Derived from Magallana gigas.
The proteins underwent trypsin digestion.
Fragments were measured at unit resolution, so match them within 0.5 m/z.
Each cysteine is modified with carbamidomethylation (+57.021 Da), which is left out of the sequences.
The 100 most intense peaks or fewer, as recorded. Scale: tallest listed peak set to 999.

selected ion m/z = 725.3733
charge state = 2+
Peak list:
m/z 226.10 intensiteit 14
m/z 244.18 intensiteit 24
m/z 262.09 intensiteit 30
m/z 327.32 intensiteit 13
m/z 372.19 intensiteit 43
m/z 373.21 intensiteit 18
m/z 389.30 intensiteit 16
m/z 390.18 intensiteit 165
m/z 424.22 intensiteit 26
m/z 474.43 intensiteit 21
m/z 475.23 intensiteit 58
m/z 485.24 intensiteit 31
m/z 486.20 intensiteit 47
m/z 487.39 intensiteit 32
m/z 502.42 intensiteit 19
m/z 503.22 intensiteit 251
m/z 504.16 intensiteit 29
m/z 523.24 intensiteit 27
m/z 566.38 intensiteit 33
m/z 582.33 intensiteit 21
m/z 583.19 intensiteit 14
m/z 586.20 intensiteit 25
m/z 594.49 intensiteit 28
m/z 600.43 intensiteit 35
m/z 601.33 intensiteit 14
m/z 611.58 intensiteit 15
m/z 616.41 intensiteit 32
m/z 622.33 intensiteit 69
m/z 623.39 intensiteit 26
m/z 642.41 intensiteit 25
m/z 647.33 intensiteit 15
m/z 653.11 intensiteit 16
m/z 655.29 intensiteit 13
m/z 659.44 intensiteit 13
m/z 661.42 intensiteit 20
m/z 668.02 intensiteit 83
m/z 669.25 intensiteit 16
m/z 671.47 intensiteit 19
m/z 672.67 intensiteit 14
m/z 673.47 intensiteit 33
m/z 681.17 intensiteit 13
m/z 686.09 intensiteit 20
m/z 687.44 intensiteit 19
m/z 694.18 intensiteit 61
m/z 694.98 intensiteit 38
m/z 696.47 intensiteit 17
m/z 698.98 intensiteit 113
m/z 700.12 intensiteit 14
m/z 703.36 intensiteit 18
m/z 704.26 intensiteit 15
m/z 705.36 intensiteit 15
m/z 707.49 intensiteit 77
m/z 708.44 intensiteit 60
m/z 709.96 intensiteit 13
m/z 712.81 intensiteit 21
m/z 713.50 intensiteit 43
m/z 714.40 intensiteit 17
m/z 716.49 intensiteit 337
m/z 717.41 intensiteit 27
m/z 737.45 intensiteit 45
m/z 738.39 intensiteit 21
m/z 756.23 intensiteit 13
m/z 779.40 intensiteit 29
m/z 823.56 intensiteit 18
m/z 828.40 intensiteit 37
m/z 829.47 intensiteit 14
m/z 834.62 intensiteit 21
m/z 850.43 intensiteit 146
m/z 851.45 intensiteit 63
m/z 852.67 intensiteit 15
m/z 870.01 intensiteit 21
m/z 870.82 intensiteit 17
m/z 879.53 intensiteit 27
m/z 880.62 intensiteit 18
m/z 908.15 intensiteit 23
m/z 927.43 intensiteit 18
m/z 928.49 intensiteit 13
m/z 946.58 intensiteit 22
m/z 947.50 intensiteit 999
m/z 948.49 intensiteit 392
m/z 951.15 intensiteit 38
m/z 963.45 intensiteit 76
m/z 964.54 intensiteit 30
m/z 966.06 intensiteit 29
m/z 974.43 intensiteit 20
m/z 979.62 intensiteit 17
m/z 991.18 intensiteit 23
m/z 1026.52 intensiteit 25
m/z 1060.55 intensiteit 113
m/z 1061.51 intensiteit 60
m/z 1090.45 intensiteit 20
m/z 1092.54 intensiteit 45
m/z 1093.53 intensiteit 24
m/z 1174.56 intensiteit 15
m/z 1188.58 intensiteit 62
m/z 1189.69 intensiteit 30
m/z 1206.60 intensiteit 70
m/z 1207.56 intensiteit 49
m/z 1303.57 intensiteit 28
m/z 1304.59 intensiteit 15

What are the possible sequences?
CTQLPAYNILEK 0.99

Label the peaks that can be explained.
  244.18 b2-H2O
  262.09 b2
  390.18 b3
  475.23 a4
  486.20 b4-NH3
  503.22 b4
  504.16 b4 M+1
  582.33 b5-H2O
  616.41 y5
  716.49 precursor-H2O++
  779.40 y6
  850.43 y7
  851.45 y7 M+1
  947.50 y8
  1060.55 y9
  1061.51 b9
  1188.58 y10
  1189.69 y10 M+1
  1303.57 b11
  1304.59 b11 M+1

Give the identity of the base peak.
m/z: 947.50 | Ion: y8 | Description: the last 8 residues (PAYNILEK), charge 1+

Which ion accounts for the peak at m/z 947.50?
The signal at m/z 947.50 corresponds to y8, namely the last 8 residues (PAYNILEK), charge 1+.

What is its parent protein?
COP9 signalosome complex subunit 4 (CGI_10019314, K1R3V8), residues 257 to 268; the same sequence is also encoded elsewhere (other genes: 1).